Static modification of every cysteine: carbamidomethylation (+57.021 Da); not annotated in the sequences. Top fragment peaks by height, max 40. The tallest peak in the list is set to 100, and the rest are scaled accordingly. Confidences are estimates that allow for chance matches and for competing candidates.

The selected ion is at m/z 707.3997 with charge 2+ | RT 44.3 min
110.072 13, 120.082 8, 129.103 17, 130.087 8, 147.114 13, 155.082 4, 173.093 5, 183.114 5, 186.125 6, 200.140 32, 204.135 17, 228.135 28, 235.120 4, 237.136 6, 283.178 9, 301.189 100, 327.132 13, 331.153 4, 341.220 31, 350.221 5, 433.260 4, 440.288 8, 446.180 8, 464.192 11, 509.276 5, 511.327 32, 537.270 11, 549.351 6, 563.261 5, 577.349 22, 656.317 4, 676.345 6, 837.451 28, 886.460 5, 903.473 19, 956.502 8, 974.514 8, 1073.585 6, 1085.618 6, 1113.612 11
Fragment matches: 301.189 -> y3; 511.327 -> y5; 200.140 -> a2; 341.220 -> b3; 837.451 -> y8; 228.135 -> b2; 577.349 -> b5; 903.473 -> b8; 204.135 -> y2; 129.103 -> y1-H2O; 327.132 -> int. PND; 110.072 -> Imm-H; 147.114 -> y1; 537.270 -> int. PNDPL; 1113.612 -> b10; 464.192 -> int. HPND; 283.178 -> y3-H2O; 956.502 -> y9-H2O; 974.514 -> y9; 130.087 -> y1-NH3; 440.288 -> b4; 237.136 -> int. VH; 549.351 -> a5; 186.125 -> y2-H2O; 1073.585 -> y10; 1085.618 -> a10; 350.221 -> int. IVH; 235.120 -> int. HP; 155.082 -> int. PG
Ranking: {"NIIVHPNDPLPGK": "99%"}
Elemental formula: C64H104N18O18; Theoretical neutral mass: 1412.7776 Da; Error: +5.1 ppm; From protein: Zinc finger and BTB domain-containing protein 39 (ZBTB39, O15060); Taxon: Homo sapiens; Observed mass: 1412.785 Da; Order taken from the database: N1-I2, P6-D8, P9-L10

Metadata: Biological source: Homo sapiens. Fragmentation technique: HCD.